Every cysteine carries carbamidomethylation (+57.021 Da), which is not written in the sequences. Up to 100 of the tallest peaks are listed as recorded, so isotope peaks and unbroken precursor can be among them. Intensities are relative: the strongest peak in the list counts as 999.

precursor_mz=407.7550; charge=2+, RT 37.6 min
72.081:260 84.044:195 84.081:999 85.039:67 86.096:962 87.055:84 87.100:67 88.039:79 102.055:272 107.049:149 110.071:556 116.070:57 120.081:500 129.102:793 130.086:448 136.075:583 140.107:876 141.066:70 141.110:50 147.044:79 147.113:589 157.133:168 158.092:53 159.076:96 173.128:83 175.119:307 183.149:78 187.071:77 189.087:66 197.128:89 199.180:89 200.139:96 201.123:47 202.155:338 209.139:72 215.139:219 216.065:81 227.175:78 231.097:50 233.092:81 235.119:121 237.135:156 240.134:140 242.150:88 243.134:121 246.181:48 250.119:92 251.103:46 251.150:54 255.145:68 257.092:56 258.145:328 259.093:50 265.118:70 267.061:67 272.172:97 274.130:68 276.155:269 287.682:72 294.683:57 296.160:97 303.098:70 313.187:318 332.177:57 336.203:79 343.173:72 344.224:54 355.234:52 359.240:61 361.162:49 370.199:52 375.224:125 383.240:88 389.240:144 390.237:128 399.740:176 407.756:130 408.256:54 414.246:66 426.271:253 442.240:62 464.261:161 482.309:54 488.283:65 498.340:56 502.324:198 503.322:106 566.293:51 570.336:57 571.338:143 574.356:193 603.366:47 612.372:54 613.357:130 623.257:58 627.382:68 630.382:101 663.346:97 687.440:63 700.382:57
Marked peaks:
84.044  imm(E-H2O)
84.081  imm(K-NH3)
86.096  imm(L/I)
87.100  imm(L/I) isotope
102.055  imm(E)
129.102  y1-H2O
130.086  y1-NH3
147.113  y1
157.133  a1
242.150  int(AGL)
258.145  y2-H2O
276.155  y2
296.160  b3-NH3
313.187  b3
355.234  int(AGLL)
389.240  y3
407.756  precursor²⁺
408.256  precursor²⁺ isotope
426.271  b4
502.324  y4
612.372  y6-H2O
613.357  y6-NH3
630.382  y6
Best match: K(+56.03)AGLLEK (prob. 0.35) / LQALLEK (prob. 0.25) / QLAILEK (prob. 0.15) / (+56.03)-KAGLLEK (prob. 0.10)

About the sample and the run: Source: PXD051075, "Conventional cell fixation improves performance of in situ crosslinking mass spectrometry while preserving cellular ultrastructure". Species in the dataset: Escherichia coli and Homo sapiens. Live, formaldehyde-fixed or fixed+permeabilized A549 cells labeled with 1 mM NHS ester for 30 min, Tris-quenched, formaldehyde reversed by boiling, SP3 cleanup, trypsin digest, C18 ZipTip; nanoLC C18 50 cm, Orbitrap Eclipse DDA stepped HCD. Sample details: strain: A549; material: cells; treatment: 4% formaldehyde fixation; dose: 1 mM labeling reagent; time: 30 min labeling; medium: Ham's F-12K with 10% FBS. Proteolysis: trypsin. Run on Orbitrap Eclipse, fragmented with HCD.